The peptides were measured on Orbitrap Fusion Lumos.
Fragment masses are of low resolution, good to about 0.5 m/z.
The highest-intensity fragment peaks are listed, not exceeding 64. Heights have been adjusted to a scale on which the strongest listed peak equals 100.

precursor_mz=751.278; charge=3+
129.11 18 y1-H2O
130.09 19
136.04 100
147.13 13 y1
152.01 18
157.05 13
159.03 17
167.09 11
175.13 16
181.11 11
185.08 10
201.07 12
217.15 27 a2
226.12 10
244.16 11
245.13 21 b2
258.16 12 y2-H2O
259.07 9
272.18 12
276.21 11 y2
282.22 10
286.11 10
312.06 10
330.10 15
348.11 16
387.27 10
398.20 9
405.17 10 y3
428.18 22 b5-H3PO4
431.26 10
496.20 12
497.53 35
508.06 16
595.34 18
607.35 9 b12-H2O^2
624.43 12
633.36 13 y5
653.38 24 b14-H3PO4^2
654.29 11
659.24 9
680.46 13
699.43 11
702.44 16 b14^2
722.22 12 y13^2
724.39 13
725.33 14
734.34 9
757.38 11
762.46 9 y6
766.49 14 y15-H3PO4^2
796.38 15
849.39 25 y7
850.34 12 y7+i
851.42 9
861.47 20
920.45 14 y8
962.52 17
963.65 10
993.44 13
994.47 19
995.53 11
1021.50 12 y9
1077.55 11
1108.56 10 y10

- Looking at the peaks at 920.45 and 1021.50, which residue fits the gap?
  The step is 101.05; threonine (T) has residue mass 101.05 and matches it.

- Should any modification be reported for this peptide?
  Affirmative: phosphorylation on S5 and phosphorylation on S10.

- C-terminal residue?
  Lysine (K).

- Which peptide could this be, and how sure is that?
  DEGGS[+79.9663]PEGAS[+79.9663]PSTASEVEEEK
How sure: highly likely
Not ruled out: none close